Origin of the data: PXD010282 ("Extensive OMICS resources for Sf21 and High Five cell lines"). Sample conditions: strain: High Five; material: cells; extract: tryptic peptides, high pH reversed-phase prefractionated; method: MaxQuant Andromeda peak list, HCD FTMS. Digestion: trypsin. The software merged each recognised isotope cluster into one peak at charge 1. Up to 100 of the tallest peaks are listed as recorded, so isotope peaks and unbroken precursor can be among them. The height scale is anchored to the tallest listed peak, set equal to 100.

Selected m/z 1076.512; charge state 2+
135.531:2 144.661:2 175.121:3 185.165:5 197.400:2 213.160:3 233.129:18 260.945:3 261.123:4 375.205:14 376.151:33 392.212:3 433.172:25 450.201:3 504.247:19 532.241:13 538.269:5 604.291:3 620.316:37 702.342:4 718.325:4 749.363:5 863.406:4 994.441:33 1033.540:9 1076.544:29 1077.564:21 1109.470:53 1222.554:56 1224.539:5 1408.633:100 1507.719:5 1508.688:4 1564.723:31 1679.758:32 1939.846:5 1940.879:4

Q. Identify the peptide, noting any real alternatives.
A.
1. LVPYDGVWLDMNEPSNFR, probability 0.99

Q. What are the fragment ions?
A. 175.121 (y1) | 620.316 (y5) | 749.363 (y6) | 863.406 (y7) | 994.441 (y8) | 1109.470 (y9) | 1222.554 (y10) | 1408.633 (y11) | 1564.723 (y13) | 1679.758 (y14) | 213.160 (b2) | 185.165 (a2) | 233.129 (int(PY-28)) | 261.123 (int(PY)) | 376.151 (int(PYD)) | 433.172 (int(PYDG)) | 532.241 (int(PYDGV)) | 718.325 (int(PYDGVW))

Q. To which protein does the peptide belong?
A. Lysosomal alpha-glucosidase-like (LOC113497839, A0A7E5VYM3, Trichoplusia ni), residues 679 to 696.

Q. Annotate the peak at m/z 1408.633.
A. m/z 1408.633 corresponds to y11, i.e. the last 11 residues (WLDMNEPSNFR), charge 1+.